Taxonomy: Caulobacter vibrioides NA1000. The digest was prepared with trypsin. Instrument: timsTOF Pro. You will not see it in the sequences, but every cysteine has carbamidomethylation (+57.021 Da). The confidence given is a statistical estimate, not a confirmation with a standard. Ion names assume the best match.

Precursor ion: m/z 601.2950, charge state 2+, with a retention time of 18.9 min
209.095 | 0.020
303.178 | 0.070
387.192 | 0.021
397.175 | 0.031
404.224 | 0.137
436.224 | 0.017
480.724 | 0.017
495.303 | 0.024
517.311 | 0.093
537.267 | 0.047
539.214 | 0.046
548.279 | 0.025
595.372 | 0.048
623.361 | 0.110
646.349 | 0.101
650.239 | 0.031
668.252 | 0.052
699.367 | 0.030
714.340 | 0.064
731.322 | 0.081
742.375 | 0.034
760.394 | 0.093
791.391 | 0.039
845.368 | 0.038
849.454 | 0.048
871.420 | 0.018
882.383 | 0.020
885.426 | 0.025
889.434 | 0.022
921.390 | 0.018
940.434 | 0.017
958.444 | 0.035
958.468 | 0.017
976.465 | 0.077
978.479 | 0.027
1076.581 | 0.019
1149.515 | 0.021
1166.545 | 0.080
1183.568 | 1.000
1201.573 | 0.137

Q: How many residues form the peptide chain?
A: It has 11 residues.

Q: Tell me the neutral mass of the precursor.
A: 1200.575 Da, which is the difference m/z − 1.00728 multiplied by 2.

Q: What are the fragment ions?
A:
y3	303.178
y4	404.224
y5	517.311
y6	646.349
y7	760.394
y8	889.434
y9	976.465
y10 2+	537.267
y4-NH3	387.192
y7-H2O	742.375
y8-H2O	871.420
y8-H2O 2+	436.224
y9-H2O	958.468
b2-NH3	209.095
b5-NH3	539.214
b6-NH3	668.252
b8-NH3	882.383
parent	1201.573

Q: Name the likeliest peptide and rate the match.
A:
1. QPSENELTGAR 0.99

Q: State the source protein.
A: NAD(P)H dehydrogenase (quinone) (CCNA_00833, B8H1H5), residues 174 to 184.

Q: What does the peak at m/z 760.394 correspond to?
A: The signal at m/z 760.394 is annotated y7: the last 7 residues (NELTGAR), charge 1+.